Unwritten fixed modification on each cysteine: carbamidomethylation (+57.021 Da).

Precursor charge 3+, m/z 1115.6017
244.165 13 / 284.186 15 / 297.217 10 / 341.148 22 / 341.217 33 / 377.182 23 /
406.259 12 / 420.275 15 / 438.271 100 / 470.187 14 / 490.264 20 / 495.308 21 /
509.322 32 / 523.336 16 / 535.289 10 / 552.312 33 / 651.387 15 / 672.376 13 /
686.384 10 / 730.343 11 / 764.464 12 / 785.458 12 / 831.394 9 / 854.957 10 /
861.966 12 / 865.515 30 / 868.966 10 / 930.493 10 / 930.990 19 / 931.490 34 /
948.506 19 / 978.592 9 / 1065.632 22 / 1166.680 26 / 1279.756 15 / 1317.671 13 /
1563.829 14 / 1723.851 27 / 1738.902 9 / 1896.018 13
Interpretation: VYNLITVYNAGIGAPGADEFLTSLTLVNPPPK
Est. probability: 0.90
Modifications: none | Molecular formula: C155H242N36O46 | Matched intensity: 59% | From protein: Lipoprotein (MXAN_6660, Q1CXU6) | Species: Myxococcus xanthus | Residues whose order the peaks leave open: V1-N3, I5-A14, P15-F20, P31-K32
What each peak is:
* 244.165 = y2
* 341.148 = int(PGAD)
* 341.217 = y3
* 377.182 = b3
* 438.271 = y4
* 470.187 = int(PGADE)
* 490.264 = b4
* 535.289 = y5-NH3
* 552.312 = y5
* 651.387 = y6
* 686.384 = b6-H2O
* 764.464 = y7
* 785.458 = b7-H2O
* 865.515 = y8
* 948.506 = y18^2
* 978.592 = y9
* 1065.632 = y10
* 1166.680 = y11
* 1279.756 = y12
* 1896.018 = y18

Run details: The sample was sourced from Myxococcus xanthus DK 1622. Recorded for this sample: strain: DK1622 derivative. The proteins underwent trypsin digestion. Measured on Q Exactive.